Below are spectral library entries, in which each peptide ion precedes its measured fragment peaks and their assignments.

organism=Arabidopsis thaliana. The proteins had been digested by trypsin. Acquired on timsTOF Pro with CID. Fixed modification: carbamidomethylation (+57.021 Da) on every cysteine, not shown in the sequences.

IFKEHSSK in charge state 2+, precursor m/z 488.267
234.143	40	y(2)
234.152	42	?
297.192	30	?
312.136	42	HSS internal
321.176	81	y(3)
321.185	69	?
348.700	29	?
349.681	161	y(6)-NH3(2+)
353.168	28	?
358.200	119	y(6)(2+)
370.185	28	?
377.203	36	?
378.179	39	?
382.144	58	?
395.207	58	KEH internal
420.236	34	?
431.202	53	?
431.731	175	y(7)(2+)
440.230	88	y(4)-H2O
443.754	30	?
455.780	41	?
458.243	474	y(4)
479.771	39	?
479.800	39	?
482.237	35	KEHS internal
482.254	62	?
500.288	40	b(4)-H2O
501.301	36	?
512.318	34	?
514.284	90	?
518.300	114	b(4)
536.333	32	?
542.272	111	?
551.258	81	?
556.362	32	?
569.257	34	?
569.279	292	y(5)-H2O
569.301	30	?
587.285	334	y(5)
589.288	42	?
601.321	53	?
602.884	43	?
627.376	32	?
629.295	52	?
629.319	117	?
629.349	48	?
647.336	35	?
667.422	43	?
680.341	44	?
686.399	33	?
697.364	66	y(6)-H2O
715.383	999	y(6)
716.409	81	?
734.350	31	?
777.494	44	?
792.434	34	?
829.455	40	?
844.444	240	y(7)-H2O
846.450	52	?
862.452	793	y(7)
862.458	367	?
863.475	255	?
872.449	39	?
975.540	467	precursor
Confidence in the match: 99%

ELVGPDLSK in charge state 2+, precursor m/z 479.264
213.093	25	?
213.167	23	?
215.143	33	a(2)
234.151	30	y(2)
235.146	32	?
243.134	40	b(2)
243.142	42	?
267.115	39	?
271.109	25	?
286.084	27	?
339.141	35	?
342.209	22	b(3)
344.617	27	?
346.218	25	?
355.197	63	?
357.144	27	?
369.184	47	VGPD internal
383.199	55	GPDL internal
399.229	23	b(4)
404.139	31	?
415.736	33	?
426.133	32	?
443.245	23	?
446.721	32	?
448.694	33	?
454.272	31	?
456.730	32	?
462.265	65	y(4)
470.212	38	?
471.235	23	?
476.294	39	?
482.263	65	?
508.796	24	?
519.271	22	?
521.247	36	?
541.304	37	y(5)-H2O
541.330	29	?
559.316	355	y(5)
560.480	29	?
567.798	46	?
574.310	32	?
574.340	22	?
584.856	36	?
598.331	86	y(6)-H2O
598.355	25	?
603.403	23	?
616.316	65	?
616.341	999	y(6)
616.383	33	?
618.334	46	?
628.848	35	?
636.826	24	?
674.509	31	?
675.365	44	?
683.245	29	?
695.434	33	?
697.414	26	?
715.406	520	y(7)
716.432	55	?
716.466	31	?
726.402	27	?
787.526	30	?
788.461	33	?
793.346	23	?
Confidence in the match: 95%

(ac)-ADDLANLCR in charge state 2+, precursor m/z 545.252
214.152	33	?
229.087	28	b(2)
231.066	53	?
255.146	22	?
274.129	28	?
335.154	113	y(2)
335.173	25	?
344.118	294	b(3)
344.140	21	?
384.715	46	?
398.150	31	?
411.193	35	?
412.203	82	?
414.170	31	?
429.201	145	?
437.713	34	?
442.309	23	?
445.285	48	?
448.236	88	y(3)
448.255	62	?
450.784	21	?
458.229	40	?
459.257	40	?
467.318	53	?
481.290	45	?
500.202	36	?
527.279	29	?
528.235	23	b(5)
529.232	37	?
535.767	90	?
547.243	31	?
557.317	22	?
562.275	156	y(4)
562.296	214	?
574.279	20	?
574.355	29	?
581.261	20	?
582.261	22	?
592.663	42	?
613.361	26	?
616.296	46	y(5)-NH3
631.856	26	?
633.322	999	y(5)
633.359	20	?
633.410	18	?
633.566	20	?
644.306	23	?
650.333	16	?
658.887	20	?
716.424	29	?
730.390	43	?
746.409	49	y(6)
747.481	22	?
755.390	21	?
766.422	27	?
802.494	36	?
804.493	29	?
816.476	51	?
861.436	139	y(7)
872.434	21	?
874.506	36	?
913.546	25	?
976.472	90	y(8)
1088.636	396	?
Confidence in the match: 99%

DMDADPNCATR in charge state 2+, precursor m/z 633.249
219.081	32	a(2)
246.126	23	?
247.072	33	b(2)
276.174	16	y(2)
301.089	35	?
302.106	175	?
318.122	17	?
329.095	19	?
344.095	21	b(3)-H2O
351.164	17	y(6)-NH3(2+)
359.672	61	y(6)(2+)
362.105	390	b(3)
362.126	58	?
368.127	28	?
405.159	23	?
417.127	20	?
429.076	29	?
433.141	23	b(4)
433.160	27	?
441.157	21	?
459.121	14	?
467.239	15	?
471.121	19	?
501.724	44	?
507.244	36	y(4)
523.593	25	?
548.174	150	b(5)
549.647	33	?
558.729	22	?
571.738	30	?
575.731	28	y(10)(2+)
583.320	22	?
599.767	25	?
607.277	23	?
621.284	17	y(5)
621.307	25	?
625.311	19	?
628.003	23	?
628.358	18	?
659.874	22	?
691.326	21	?
701.335	15	?
713.318	15	?
718.341	999	y(6)
718.376	41	?
720.357	38	?
720.739	15	?
728.467	23	?
774.272	19	?
816.362	15	?
821.838	21	?
833.362	246	y(7)
833.444	20	?
834.395	98	?
904.404	127	y(8)
904.453	35	?
905.424	15	?
906.416	39	?
990.327	23	b(9)
1019.438	198	y(9)
1020.412	50	?
1021.519	19	?
1160.447	15	?
1160.480	27	?
Confidence in the match: 99%